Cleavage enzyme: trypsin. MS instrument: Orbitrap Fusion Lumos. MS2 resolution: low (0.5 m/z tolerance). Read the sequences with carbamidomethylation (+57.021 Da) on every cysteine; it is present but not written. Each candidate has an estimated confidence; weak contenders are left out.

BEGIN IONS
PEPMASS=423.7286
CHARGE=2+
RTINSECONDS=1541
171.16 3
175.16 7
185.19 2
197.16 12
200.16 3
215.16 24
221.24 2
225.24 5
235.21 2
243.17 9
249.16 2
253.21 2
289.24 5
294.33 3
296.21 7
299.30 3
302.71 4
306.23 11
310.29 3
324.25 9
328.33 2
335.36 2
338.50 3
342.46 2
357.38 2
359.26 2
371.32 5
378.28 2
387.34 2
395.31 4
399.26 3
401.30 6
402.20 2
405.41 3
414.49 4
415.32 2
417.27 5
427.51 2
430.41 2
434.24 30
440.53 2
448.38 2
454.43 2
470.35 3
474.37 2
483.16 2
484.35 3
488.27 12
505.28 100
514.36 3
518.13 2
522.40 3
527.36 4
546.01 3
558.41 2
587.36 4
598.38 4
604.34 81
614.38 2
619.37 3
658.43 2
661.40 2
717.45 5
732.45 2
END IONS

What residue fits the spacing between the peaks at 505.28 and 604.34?
The match is valine (V): gap 99.06, residue mass 99.07.

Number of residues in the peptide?
It contains 7 residues.

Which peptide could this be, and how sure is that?
ELVAQMR
Match confidence: 99%

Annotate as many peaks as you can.
y1+	175.16
y2+	306.23
y3+	434.24
y4+	505.28
y5+	604.34
y6+	717.45
b2+	243.17
y3-NH3+	417.27
y4-NH3+	488.27
y5-NH3+	587.36
b2-H2O+	225.24
b3-H2O+	324.25
b4-H2O+	395.31
a2+	215.16

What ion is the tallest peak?
Peak at m/z 505.28, assigned y4+: the last 4 residues (AQMR), charge 1+.

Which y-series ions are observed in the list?
y1, y2, y3, y4, y5 and y6.

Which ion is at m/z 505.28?
Ion y4+ is the peak at m/z 505.28: the last 4 residues (AQMR), charge 1+.